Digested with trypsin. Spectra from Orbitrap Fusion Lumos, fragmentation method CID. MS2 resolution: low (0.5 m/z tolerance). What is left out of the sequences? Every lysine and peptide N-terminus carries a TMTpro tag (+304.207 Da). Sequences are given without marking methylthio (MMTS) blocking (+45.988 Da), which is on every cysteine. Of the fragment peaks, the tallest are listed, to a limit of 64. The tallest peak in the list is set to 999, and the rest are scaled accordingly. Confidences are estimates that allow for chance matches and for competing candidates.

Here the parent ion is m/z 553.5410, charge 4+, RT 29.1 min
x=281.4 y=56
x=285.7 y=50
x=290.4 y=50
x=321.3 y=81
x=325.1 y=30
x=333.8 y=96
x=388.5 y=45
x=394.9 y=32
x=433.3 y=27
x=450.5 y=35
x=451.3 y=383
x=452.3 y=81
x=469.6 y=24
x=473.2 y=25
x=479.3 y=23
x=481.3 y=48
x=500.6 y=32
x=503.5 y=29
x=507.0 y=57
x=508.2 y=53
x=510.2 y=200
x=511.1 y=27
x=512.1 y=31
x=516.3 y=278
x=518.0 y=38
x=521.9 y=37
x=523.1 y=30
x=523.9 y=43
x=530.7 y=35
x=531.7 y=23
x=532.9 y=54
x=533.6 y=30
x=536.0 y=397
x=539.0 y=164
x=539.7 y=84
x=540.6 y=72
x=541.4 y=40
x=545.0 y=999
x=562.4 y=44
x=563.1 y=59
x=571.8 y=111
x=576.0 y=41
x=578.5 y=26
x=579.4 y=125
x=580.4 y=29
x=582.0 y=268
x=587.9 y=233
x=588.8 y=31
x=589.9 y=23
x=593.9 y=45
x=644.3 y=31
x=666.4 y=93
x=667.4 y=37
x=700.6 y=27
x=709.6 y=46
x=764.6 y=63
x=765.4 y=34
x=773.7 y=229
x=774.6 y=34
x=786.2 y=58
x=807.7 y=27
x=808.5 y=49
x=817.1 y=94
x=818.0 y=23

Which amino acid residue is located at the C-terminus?
Residue: lysine (K).

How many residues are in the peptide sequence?
The peptide has 15 residues.

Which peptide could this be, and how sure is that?
QHAFSSHSSGSQSQK (confidence 0.99)

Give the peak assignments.
b3^2	321.3
y3^2	333.8
y1	451.3
y1 isotope	452.3
b12^3	516.3
b13^3	545.0
y2	579.4
y2 isotope	580.4
b14^3 or y14-18^3	587.9
y3	666.4
y3 isotope	667.4
b12^2	773.7
b13^2	817.1

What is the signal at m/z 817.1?
The peak at m/z 817.1 is the ion b13^2, which here means the first 13 residues (QHAFSSHSSGSQS), charge 2+.